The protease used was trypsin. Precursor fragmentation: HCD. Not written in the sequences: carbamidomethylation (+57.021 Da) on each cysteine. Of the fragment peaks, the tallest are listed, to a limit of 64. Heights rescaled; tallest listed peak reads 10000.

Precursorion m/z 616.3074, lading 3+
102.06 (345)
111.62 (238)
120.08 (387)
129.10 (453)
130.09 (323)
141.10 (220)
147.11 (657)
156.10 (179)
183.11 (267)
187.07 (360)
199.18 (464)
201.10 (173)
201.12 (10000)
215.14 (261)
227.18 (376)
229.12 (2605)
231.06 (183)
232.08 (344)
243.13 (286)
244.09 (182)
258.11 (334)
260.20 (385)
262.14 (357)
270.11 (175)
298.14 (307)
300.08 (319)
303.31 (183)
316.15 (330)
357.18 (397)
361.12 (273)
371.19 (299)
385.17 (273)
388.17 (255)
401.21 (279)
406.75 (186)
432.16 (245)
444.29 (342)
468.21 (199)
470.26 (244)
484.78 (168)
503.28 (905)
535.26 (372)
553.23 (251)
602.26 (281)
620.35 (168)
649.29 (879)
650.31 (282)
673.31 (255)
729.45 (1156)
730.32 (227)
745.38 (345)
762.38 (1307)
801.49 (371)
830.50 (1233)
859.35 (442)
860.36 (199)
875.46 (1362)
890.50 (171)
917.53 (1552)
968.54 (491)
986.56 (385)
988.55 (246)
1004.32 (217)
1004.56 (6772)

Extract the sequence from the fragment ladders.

The precursor sits at m/z 616.3074 with charge 3+, so the neutral mass is 1845.900 Da.

The y series goes from the C-terminus, and its starting value is water plus a proton (19.018):
y1 147.11: +128.09 = K
y2 262.14: +115.03 = D
y4 535.26: +273.12 = a gap that could be C(+57.02) + L/I, or S + W
y5 649.29: +114.03 = N
y6 762.38: +113.09 = L/I
y7 875.46: +113.08 = L/I
y8 988.55: +113.09 = L/I
Subtracting the last y ion from MH+: 858.36 = a gap that this step does not resolve

b series, N-terminal residue first, counted from a proton (1.007):
b2 232.08: +231.07 = a gap that could be A + C(+57.02)
b3 361.12: +129.04 = E
b4 432.16: +71.04 = A
b6 602.26: +170.10 = a gap that could be A + V, or G + L/I
b7 673.31: +71.05 = A
b8 730.32: +57.01 = G
b9 859.35: +129.03 = E

So far the sequence reads <gap 231.07>EA<gap 170.10>AGELLLN<gap 273.12>DK, with masses in place of the unread parts. Any L could be I.

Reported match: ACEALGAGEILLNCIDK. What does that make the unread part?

AC(cam) weighs 231.068, for the gap of 231.07.
LG weighs 170.106, for the gap of 170.10.
C(cam)I weighs 273.115, for the gap of 273.12.
Total: 1845.896 Da calculated, 1845.900 Da from the precursor.

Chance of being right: 0.99
Peak assignments:
102.06  Imm-E
129.10  y1-H2O
130.09  y1-NH3
147.11  y1
232.08  b2
262.14  y2
316.15  y5-H2O²⁺
361.12  b3
432.16  b4
535.26  y4
602.26  b6
649.29  y5
673.31  b7
730.32  b8
762.38  y6
859.35  b9
875.46  y7
988.55  y8